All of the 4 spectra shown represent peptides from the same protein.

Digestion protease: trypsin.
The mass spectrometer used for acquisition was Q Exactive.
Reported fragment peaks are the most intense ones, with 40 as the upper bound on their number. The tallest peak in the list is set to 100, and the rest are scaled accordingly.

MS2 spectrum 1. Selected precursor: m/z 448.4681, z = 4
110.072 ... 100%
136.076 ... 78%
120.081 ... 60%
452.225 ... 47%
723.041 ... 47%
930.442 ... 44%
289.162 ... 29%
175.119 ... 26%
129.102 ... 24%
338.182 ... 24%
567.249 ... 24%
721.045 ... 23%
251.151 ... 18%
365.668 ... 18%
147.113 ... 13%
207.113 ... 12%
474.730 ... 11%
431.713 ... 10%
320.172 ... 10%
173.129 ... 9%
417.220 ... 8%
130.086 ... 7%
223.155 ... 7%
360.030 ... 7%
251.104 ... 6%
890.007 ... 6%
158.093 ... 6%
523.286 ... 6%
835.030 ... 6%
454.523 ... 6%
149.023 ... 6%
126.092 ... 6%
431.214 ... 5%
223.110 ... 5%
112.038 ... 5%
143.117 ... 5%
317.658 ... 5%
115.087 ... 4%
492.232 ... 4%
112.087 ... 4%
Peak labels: 175.119 y1 +R; 289.162 y2 +N; 452.225 y3 +Y; 567.249 y4 +D; 338.182 b3 +SLH; 431.214 b8++; 474.730 b9++ +S; 158.093 y1-NH3; 320.172 b3-H2O; 173.129 a2; 223.110 SY-CO internal; 223.155 LH-CO internal; 251.104 SY internal; 251.151 LH internal; 110.072 Imm-H; 112.087 Imm-R-NH3; 136.076 Imm-Y
Interpretation: SLHIEGSHSYIDYNR, probability 99%

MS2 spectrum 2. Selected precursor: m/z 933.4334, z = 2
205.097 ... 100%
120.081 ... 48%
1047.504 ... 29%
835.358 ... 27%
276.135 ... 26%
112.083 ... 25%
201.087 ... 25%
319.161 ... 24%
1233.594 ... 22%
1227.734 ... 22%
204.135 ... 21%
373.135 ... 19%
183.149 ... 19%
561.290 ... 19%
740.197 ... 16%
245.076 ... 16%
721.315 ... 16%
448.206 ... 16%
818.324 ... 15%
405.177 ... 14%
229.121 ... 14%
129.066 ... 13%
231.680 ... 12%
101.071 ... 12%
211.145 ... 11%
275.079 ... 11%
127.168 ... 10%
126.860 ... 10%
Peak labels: 204.135 y2 +GK; 319.161 y3 +D; 448.206 y4 +E; 561.290 y5 +L; 721.315 y6 +C[Carbamidomethyl]; 835.358 y7 +N; 1047.504 y9 +LV; 1233.594 y11 +AD; 205.097 b2 +FG; 276.135 b3 +A; 405.177 b4 +E; 818.324 y7-NH3; 101.071 GA-CO internal; 129.066 GA internal; 201.087 AE internal; 229.121 DL internal; 245.076 ED internal; 275.079 NC[Carbamidomethyl] internal; 373.135 GAED internal; 120.081 Imm-F
Interpretation: FGAEDLADLVNC[Carbamidomethyl]LEDGK, probability 99%

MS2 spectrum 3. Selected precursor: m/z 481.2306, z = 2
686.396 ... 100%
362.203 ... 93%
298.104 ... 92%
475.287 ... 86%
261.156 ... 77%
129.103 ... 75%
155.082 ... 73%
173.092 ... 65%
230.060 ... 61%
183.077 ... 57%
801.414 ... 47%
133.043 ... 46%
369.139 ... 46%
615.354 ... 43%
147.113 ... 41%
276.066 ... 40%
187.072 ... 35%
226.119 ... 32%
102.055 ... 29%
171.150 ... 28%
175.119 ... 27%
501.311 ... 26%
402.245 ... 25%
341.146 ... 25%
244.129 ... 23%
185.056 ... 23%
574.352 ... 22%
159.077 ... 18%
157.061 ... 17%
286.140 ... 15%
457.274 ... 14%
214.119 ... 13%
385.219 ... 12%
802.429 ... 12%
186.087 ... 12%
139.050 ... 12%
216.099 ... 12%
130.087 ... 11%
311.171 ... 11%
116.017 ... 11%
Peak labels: 175.119 y1 +R; 402.245 y3 +NL; 501.311 y4 +V; 615.354 y5 +N; 686.396 y6 +A; 801.414 y7 +D; 276.066 b2 +C[Carbamidomethyl]D; 385.219 y3-NH3; 133.043 a1
Interpretation: C[Carbamidomethyl]DANVNLR, probability 99%

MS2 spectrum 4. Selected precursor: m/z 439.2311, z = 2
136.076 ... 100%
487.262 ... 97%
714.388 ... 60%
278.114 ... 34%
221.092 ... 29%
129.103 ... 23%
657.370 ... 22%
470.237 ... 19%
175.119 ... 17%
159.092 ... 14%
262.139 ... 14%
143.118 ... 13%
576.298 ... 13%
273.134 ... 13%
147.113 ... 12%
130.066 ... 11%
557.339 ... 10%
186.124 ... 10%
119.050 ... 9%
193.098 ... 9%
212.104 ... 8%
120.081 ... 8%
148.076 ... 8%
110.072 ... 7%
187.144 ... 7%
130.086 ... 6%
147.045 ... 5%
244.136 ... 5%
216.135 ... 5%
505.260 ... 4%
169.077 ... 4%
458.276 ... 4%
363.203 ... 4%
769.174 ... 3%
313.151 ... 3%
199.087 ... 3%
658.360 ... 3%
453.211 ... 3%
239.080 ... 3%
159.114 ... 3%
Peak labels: 175.119 y1 +R; 487.262 y4 +PNT; 244.136 y4++; 657.370 y6 +GI; 714.388 y7 +G; 221.092 b2 +YG; 278.114 b3 +G; 470.237 b5-H2O; 193.098 a2; 212.104 PN internal; 313.151 PNT internal; 136.076 Imm-Y
Interpretation: YGGIPNTR, probability 99%

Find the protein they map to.
Aspartyl/glutamyl-tRNA(Asn/Gln) amidotransferase subunit B (gatB, S5ZWZ1, Treponema pedis).

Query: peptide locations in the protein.
YGGIPNTR (35-42), SLHIEGSHSYIDYNR (141-155), CDANVNLR (203-210), FGAEDLADLVNCLEDGK (383-399).

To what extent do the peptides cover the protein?
In residues: 48 of 496, or 10%.